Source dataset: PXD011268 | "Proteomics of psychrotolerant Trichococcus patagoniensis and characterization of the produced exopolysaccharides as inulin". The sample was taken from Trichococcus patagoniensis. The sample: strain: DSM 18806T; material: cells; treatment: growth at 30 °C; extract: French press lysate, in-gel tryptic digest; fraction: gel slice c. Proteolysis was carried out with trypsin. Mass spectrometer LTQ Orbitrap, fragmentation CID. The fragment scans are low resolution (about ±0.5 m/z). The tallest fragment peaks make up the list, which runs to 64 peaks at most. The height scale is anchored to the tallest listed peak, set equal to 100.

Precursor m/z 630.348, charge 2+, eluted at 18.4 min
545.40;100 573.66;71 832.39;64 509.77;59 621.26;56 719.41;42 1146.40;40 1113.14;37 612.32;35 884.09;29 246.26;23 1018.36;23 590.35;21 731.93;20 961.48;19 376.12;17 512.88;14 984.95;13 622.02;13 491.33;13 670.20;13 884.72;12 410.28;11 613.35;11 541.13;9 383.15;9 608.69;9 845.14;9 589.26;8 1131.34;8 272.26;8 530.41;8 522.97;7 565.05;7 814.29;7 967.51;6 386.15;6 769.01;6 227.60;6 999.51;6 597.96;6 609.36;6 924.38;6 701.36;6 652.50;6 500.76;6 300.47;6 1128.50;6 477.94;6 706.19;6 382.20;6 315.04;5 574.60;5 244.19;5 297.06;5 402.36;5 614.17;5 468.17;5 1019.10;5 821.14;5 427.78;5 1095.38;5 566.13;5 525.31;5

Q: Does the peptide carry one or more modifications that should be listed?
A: None.

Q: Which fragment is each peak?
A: 376.12 y3+, 491.33 y4+, 590.35 y5+, 719.41 y6+, 832.39 y7+, 961.48 y8+, 1018.36 y9+, 509.77 y9++, 545.40 y10++, 1146.40 y11+, 573.66 y11++, 541.13 b6+, 670.20 b7+, 884.09 b9+, 701.36 y6-H2O+, 814.29 y7-H2O+, 1128.50 y11-H2O+, 1095.38 b11-H2O+, 621.26 precursor-H2O++

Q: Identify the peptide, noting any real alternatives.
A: IGAGEIEVDTKK, probability 0.99

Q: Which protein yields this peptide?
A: Glycosyl transferase family 1 (C8U37_10243, A0A2T5IQ76), residues 299 to 310.

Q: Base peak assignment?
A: m/z 545.40 = y10++; the last 10 residues (AGEIEVDTKK), charge 2+.

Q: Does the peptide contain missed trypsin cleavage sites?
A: 1; cleavage was missed after K11.